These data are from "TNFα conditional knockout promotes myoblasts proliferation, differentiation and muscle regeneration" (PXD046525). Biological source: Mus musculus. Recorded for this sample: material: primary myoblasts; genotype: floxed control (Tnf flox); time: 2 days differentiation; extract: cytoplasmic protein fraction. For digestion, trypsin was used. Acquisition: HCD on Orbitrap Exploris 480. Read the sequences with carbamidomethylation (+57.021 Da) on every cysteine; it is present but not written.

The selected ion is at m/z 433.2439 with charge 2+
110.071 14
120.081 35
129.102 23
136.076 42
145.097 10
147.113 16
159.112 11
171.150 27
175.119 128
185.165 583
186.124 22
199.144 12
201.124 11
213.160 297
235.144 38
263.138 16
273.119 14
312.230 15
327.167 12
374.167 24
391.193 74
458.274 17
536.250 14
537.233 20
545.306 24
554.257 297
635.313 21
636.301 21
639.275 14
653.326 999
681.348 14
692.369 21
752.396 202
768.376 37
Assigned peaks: 136.076 -> Imm-Y, 171.150 -> internal-VV-CO, 175.119 -> y1, 185.165 -> a2, 199.144 -> internal-VV, 213.160 -> b2, 235.144 -> internal-VY-CO, 263.138 -> internal-VY, 273.119 -> y2-NH3, 312.230 -> b3, 327.167 -> y5²⁺, 374.167 -> y3-NH3, 391.193 -> y3, 536.250 -> y4-H2O, 537.233 -> y4-NH3, 554.257 -> y4, 635.313 -> y5-H2O, 636.301 -> y5-NH3, 653.326 -> y5, 752.396 -> y6
Proposed peptides:
#1 IVVYTDR (prob. 99%)
Mods: none
Intensity explained: 91%
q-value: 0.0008
From protein: Myelin protein P0 (Mpz, P27573)
Residues: 30-36
Precursor neutral mass: 864.473 Da
Specificity: one end was not made by the enzyme
Residues the ladder does not order: T5-D6